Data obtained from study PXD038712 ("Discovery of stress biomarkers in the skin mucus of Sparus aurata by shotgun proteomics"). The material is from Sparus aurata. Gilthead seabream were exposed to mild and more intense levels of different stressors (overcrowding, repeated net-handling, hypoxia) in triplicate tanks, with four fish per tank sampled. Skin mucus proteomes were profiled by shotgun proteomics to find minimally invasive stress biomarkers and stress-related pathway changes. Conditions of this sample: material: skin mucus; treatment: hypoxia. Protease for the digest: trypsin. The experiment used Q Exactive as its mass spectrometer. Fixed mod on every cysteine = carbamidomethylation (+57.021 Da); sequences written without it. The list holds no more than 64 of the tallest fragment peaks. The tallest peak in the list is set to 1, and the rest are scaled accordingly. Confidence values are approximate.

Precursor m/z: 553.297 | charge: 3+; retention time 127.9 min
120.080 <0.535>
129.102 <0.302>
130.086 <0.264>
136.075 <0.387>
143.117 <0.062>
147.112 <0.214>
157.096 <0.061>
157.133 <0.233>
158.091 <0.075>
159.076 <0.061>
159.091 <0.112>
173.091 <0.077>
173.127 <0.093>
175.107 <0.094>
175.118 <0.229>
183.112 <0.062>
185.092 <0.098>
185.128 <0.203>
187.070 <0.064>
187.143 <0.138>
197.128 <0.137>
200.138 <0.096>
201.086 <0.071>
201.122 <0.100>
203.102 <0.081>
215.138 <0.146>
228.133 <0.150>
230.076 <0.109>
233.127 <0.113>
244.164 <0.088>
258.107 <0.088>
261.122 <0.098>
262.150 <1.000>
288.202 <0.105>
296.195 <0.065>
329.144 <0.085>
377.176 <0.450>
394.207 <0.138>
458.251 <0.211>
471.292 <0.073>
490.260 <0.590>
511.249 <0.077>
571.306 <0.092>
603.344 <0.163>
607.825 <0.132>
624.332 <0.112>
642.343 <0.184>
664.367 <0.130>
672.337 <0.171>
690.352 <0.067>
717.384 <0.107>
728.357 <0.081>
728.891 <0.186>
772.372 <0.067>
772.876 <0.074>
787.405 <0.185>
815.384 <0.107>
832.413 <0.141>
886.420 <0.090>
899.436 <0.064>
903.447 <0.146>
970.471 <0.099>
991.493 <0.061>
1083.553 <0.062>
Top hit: ITVQEALADNLIDSR, 0.99
Calculated monoisotopic mass: 1656.8683 Da
Explained intensity: 41%
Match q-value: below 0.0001
Protein: Envoplakin-like (LOC115575925, A0A671U1Y1)
Residues: 1974-1988
Protein's organism: Sparus aurata
Measured neutral mass: 1656.869 Da
Order taken from the database: I1-T2, V3-E5
Explained peaks:
m/z 262.15: y2
m/z 490.26: y4
m/z 377.18: y3
m/z 175.12: y1
m/z 642.34: b6
m/z 603.34: y5
m/z 215.14: b2
m/z 903.45: y8
m/z 832.41: y7
m/z 187.14: a2
m/z 197.13: b2-H2O
m/z 624.33: b6-H2O
m/z 717.38: y6
m/z 815.38: y7-NH3
m/z 571.31: b5
m/z 886.42: y8-NH3
m/z 329.14: int. QEA
m/z 158.09: y1-NH3
m/z 296.20: b3-H2O